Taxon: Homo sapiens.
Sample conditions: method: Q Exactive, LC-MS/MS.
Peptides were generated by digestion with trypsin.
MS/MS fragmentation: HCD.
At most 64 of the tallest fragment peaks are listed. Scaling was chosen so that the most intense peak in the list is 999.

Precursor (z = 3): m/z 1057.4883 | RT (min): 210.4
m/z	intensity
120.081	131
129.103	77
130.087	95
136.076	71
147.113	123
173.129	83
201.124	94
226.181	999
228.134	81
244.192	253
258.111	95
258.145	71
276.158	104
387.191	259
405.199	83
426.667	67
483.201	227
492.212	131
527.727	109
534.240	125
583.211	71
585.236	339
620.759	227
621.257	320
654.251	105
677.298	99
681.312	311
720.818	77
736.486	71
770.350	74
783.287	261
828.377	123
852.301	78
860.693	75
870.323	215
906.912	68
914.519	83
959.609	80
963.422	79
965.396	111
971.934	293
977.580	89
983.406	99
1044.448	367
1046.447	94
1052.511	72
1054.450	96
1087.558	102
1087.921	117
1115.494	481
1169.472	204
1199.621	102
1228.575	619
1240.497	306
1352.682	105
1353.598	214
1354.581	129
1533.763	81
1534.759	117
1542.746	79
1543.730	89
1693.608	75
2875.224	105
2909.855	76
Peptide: HSDNEAESIADALSSTSNILASEFFEEEK [confident]
Modifications: none; Formula: C134H204N34O55; Calculated monoisotopic mass: 3169.4211 Da; Error: +6.9 ppm; Organism: Homo sapiens; Neutral mass: 3169.443 Da; Stretches of unproven order: H1-E5, S15-T16, S17-I19, S22-E23
Peak labels: 1228.575: y10 | 1115.494: y9 | 1044.448: y8 | 585.236: b11^2 | 621.257: b12^2 M+1 | 681.312: y5 | 1240.497: b12 | 971.934: b19^2 | 783.287: b7 | 387.191: y3-H2O | 483.201: b9-H2O^2 | 620.759: b12^2 | 870.323: b8 | 1353.598: b13 | 1169.472: b11 | 120.081: immonium F | 492.212: b9^2 | 534.240: y4 | 147.113: y1 | 828.377: y6 | 965.396: b9-H2O | 527.727: b10^2 | 654.251: b6 | 276.158: y2 | 677.298: b13^2 | 983.406: b9 | 1054.450: b10 | 258.111: int ADA | 130.087: y1-NH3 | 201.124: int SI | 405.199: y3 | 173.129: int SI-CO | 228.134: int NI | 1542.746: y13 | 963.422: b19-NH3^2 | 852.301: b8-H2O | 720.818: b14^2 | 129.103: y1-H2O | 583.211: b5 | 258.145: y2-H2O | 426.667: b8-H2O^2